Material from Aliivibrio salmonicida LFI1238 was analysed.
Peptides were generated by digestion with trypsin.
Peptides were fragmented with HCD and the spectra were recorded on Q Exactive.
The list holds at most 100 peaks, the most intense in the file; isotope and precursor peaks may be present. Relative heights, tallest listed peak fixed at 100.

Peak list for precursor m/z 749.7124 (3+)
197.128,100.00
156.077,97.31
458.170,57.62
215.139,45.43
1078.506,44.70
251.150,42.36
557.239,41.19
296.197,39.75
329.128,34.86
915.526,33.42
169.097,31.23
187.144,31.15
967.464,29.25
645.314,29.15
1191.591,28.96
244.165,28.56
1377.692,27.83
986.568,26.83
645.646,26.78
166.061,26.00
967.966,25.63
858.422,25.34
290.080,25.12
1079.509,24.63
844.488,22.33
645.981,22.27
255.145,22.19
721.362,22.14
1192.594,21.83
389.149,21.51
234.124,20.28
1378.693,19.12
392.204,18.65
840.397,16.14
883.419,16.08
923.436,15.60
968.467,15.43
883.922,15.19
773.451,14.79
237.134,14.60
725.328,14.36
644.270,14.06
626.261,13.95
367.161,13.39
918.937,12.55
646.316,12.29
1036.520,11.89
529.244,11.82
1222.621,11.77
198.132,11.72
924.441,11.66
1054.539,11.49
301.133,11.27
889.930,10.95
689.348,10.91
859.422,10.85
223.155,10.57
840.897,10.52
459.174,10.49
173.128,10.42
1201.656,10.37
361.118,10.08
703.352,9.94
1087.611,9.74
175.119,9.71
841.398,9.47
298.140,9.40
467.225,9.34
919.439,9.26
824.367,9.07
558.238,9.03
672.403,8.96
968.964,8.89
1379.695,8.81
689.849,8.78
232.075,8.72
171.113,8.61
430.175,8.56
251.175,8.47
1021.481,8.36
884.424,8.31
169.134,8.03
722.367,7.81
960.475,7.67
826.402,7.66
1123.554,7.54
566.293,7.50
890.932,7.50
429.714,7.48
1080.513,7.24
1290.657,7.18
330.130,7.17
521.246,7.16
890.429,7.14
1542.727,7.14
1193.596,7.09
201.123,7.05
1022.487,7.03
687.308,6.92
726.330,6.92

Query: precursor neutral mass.
It is 2246.115 Da, since (m/z − 1.00728) × 3 gives that value.

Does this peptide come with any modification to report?
Yes. Present: carbamidomethylation on C6.

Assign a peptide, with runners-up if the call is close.
LTVPAC(+57.02)EVSVIGYHSLEHVH [99%]

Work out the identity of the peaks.
156.077 = y1, 169.097 = internal-PA, 171.113 = internal-IG, 173.128 = internal-TV-CO, 187.144 = a2, 197.128 = b2-H2O, 198.132 = b2-H2O isotope, 201.123 = internal-TV, 215.139 = b2, 232.075 = internal-AC(+57.02), 237.134 = y2-H2O, 255.145 = y2, 290.080 = internal-C(+57.02)E, 296.197 = b3-H2O, 329.128 = internal-PAC(+57.02), 330.130 = internal-PAC(+57.02) isotope, 361.118 = internal-AC(+57.02)E, 389.149 = internal-C(+57.02)EV, 392.204 = y3, 429.714 = y7^2, 458.170 = internal-PAC(+57.02)E, 459.174 = internal-PAC(+57.02)E isotope, 467.225 = internal-HSLE, 521.246 = y4, 557.239 = internal-PAC(+57.02)EV, 558.238 = internal-PAC(+57.02)EV isotope, 644.270 = internal-PAC(+57.02)EVS, 645.314 = y17^3, 645.646 = y17^3 isotope, 645.981 = y17^3 2nd isotope, 646.316 = y17^3 3rd isotope, 689.348 = y12^2, 689.849 = y12^2 isotope, 703.352 = y6-H2O, 721.362 = y6, 722.367 = y6 isotope, 858.422 = y7, 859.422 = y7 isotope, 883.419 = y15^2, 883.922 = y15^2 isotope, 884.424 = y15^2 2nd isotope, 918.937 = y16^2, 919.439 = y16^2 isotope, 967.464 = y17^2, 967.966 = y17^2 isotope, 968.467 = y17^2 2nd isotope, 968.964 = y17^2 3rd isotope, 1021.481 = y8, 1022.487 = y8 isotope, 1078.506 = y9, 1079.509 = y9 isotope, 1080.513 = y9 2nd isotope, 1191.591 = y10, 1192.594 = y10 isotope, 1193.596 = y10 2nd isotope, 1290.657 = y11, 1377.692 = y12, 1378.693 = y12 isotope, 1379.695 = y12 2nd isotope